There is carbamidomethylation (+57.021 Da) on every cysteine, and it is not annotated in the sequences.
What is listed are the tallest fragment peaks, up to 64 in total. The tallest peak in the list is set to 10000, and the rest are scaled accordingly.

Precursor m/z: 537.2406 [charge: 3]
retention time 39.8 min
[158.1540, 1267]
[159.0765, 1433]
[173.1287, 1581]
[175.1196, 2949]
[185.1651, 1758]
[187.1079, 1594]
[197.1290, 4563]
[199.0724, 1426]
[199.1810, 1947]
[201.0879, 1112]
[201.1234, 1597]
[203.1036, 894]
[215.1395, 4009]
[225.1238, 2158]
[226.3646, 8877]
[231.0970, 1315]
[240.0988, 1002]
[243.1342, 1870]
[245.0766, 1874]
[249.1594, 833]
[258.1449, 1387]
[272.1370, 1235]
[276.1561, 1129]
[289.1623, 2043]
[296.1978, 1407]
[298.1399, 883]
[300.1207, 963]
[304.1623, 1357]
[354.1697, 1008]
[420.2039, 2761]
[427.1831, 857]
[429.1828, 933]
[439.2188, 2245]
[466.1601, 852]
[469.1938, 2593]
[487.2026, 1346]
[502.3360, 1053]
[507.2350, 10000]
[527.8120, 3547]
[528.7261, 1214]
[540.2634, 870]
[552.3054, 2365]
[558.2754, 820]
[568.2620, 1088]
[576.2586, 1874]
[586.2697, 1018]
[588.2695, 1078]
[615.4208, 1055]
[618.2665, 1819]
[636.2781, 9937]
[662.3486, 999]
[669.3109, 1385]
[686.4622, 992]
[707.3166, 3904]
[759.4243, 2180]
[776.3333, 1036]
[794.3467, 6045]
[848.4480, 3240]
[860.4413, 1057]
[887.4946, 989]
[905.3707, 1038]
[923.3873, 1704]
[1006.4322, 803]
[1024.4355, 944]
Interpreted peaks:
175.1196 → y1
289.1623 → y2
420.2039 → y3
507.2350 → y4
636.2781 → y5
707.3166 → y6
794.3467 → y7
923.3873 → y8
1024.4355 → y9
243.1342 → b2
487.2026 → b4
586.2697 → b5
272.1370 → y2-NH3
618.2665 → y5-H2O
776.3333 → y7-H2O
905.3707 → y8-H2O
1006.4322 → y9-H2O
225.1238 → b2-H2O
354.1697 → b3-H2O
469.1938 → b4-H2O
568.2620 → b5-H2O
669.3109 → b6-H2O
215.1395 → a2
558.2754 → a5
159.0765 → SA internal
173.1287 → VT-CO internal
201.0879 → AE internal
201.1234 → VT internal
203.1036 → TE-CO internal
231.0970 → TE internal
245.0766 → ED internal
Peptide: ELEDVTESAESMNR
Reliability: 99%
Next best: n/a
Monoisotopic mass: 1608.6937 Da
Error: +3.9 ppm
From protein: Myosin-14 (MYH14, Q7Z406)
Taxon: Homo sapiens
Residues the ladder does not order: E1-L2, E3-D4

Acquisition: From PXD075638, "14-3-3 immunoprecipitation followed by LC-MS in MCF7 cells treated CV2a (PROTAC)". Sample origin: Homo sapiens. Sample conditions: strain: MCF7; material: cells; extract: pan-14-3-3 immunoprecipitation. Digestion enzyme: trypsin. MS/MS on Orbitrap Exploris 480, fragmentation by HCD.